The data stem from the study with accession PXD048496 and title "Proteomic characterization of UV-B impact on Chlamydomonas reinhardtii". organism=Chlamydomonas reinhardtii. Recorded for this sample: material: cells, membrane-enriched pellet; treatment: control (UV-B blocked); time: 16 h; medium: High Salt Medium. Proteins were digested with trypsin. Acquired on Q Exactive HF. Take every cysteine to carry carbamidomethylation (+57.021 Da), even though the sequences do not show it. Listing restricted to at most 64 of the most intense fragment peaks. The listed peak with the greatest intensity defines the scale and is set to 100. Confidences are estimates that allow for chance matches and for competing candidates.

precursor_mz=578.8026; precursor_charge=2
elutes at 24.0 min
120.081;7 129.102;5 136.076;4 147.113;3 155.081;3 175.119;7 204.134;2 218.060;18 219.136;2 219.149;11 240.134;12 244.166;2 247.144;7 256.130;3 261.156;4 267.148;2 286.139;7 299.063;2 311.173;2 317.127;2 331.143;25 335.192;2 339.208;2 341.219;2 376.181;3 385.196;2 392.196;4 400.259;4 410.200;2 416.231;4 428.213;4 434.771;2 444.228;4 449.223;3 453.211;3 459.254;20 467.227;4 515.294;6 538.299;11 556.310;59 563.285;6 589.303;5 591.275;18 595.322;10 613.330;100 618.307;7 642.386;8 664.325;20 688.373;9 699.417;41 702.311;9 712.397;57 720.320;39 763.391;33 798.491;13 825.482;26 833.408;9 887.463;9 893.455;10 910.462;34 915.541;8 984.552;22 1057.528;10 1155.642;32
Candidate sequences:
1) VFFVTNNSTK, high, 99%
Mods: none
Elemental formula: C53H81N13O16
Error: -1.5 ppm
Share of listed intensity explained: 16%
Bonds covered: 6 of 9
Neutral mass: 1155.591 Da
Fragment matches:
120.081;7[imm F] 129.102;5[y_1-H2O] 136.076;4[unknown] 147.113;3[y_1] 155.081;3[unknown] 175.119;7[unknown] 204.134;2[unknown] 218.060;18[unknown] 219.136;2[unknown] 219.149;11[a_2] 240.134;12[unknown] 244.166;2[unknown] 247.144;7[b_2] 256.130;3[unknown] 261.156;4[unknown] 267.148;2[unknown] 286.139;7[unknown] 299.063;2[unknown] 311.173;2[unknown] 317.127;2[unknown] 331.143;25[unknown] 335.192;2[y_3] 339.208;2[unknown] 341.219;2[unknown] 376.181;3[unknown] 385.196;2[unknown] 392.196;4[unknown] 400.259;4[unknown] 410.200;2[unknown] 416.231;4[unknown] 428.213;4[unknown] 434.771;2[unknown] 444.228;4[unknown] 449.223;3[unknown] 453.211;3[unknown] 459.254;20[unknown] 467.227;4[unknown] 515.294;6[unknown] 538.299;11[unknown] 556.310;59[unknown] 563.285;6[unknown] 589.303;5[unknown] 591.275;18[unknown] 595.322;10[unknown] 613.330;100[unknown] 618.307;7[unknown] 642.386;8[unknown] 664.325;20[y_6] 688.373;9[unknown] 699.417;41[unknown] 702.311;9[unknown] 712.397;57[unknown] 720.320;39[unknown] 763.391;33[y_7] 798.491;13[unknown] 825.482;26[unknown] 833.408;9[unknown] 887.463;9[unknown] 893.455;10[unknown] 910.462;34[y_8] 915.541;8[unknown] 984.552;22[unknown] 1057.528;10[y_9] 1155.642;32[unknown]
Likely also present: GCLLVGPPGTGK [z=2] - 204.13 = y_2; 218.06 = b_2; 331.14 = b_3; 444.23 = b_4; 459.25 = y_5; 556.31 = y_6; 613.33 = y_7; 712.40 = y_8; 825.48 = y_9